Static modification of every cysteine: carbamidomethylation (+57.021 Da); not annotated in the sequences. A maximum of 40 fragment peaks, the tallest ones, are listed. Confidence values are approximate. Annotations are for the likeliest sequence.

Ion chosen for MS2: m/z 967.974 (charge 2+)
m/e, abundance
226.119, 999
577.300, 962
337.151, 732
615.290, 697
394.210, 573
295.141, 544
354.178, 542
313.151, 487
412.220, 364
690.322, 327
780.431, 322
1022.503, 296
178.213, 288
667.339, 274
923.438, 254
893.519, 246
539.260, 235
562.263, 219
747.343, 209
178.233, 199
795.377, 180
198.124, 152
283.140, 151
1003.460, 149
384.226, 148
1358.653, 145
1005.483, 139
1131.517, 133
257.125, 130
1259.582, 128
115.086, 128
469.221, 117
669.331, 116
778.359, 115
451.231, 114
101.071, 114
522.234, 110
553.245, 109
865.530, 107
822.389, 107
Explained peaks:
| m/z | ion |
|---|---|
| 577.300 | y5 |
| 337.151 | b3 |
| 295.141 | int PQS-H2O |
| 354.178 | int QPQ |
| 313.151 | int PQS |
| 412.220 | int VPQS |
| 690.322 | b6 |
| 539.260 | int PQQGQ |
| 562.263 | b5 |
| 747.343 | b7 |
| 1003.460 | b9 |
| 1358.653 | b12 |
| 1131.517 | b10 |
| 1259.582 | b11 |
| 451.231 | int PQPQ |
| 101.071 | imm Q |
Sequence: [-17.0265]-QPQPQQGQQQQVPQSVF (99%)
Formula: C84H127N25O28
Monoisotopic mass: 1933.9282 Da
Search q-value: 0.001
Precursor neutral mass: 1933.933 Da
Order not shown by the fragments: Q1-Q3, P4-Q5, P13-F17

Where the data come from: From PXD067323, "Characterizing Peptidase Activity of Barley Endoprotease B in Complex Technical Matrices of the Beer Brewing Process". Organisms in this study: Hordeum vulgare subsp. vulgare and Komagataella phaffii. Protease digestion: not performed. Fragmentation by HCD; spectra measured on Orbitrap Fusion Lumos.